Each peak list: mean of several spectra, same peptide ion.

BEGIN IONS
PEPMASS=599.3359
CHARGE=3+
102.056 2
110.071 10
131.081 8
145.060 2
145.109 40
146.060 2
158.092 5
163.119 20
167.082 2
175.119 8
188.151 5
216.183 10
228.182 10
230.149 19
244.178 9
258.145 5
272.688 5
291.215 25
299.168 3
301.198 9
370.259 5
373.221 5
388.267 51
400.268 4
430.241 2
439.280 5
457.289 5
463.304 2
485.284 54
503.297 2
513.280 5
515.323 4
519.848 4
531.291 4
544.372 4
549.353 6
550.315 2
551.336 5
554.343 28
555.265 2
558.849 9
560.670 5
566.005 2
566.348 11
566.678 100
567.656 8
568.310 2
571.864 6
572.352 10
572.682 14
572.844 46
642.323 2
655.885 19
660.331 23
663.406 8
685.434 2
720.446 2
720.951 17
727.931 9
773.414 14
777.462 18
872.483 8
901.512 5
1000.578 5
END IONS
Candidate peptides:
  [iTRAQ4plex]-VEGTEIVK[iTRAQ4plex]PS[Phospho]PK[iTRAQ4plex] (prob. 0.99)
Calculated mass: 1794.9858 Da; Intensity explained: 58%; Cleavages seen: 11 of 11; Taxon: Mus musculus
Assigned peaks: 102.056: imm(E) | 145.109: tag ion | 216.183: a1 | 244.178: b1 | 291.215: y1 | 370.259: y2-H2O | 373.221: b2 | 388.267: y2 | 430.241: b3 | 457.289: y3-H3PO4 | 463.304: y6-H3PO4 2+ | 503.297: a4 | 513.280: b4-H2O | 519.848: y7-H3PO4 2+ | 531.291: b4 | 554.343: y4-H3PO4 | 555.265: y3 | 566.678: p-H3PO4 3+ | 572.844: b8 2+ | 642.323: b5-H2O | 655.885: b10-H3PO4 2+ | 660.331: b5 | 663.406: y10-H3PO4 2+ | 727.931: y11-H3PO4 2+ | 773.414: b6 | 872.483: b7

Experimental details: The analysed material came from Mus musculus. The spectra were recorded with HCD fragmentation.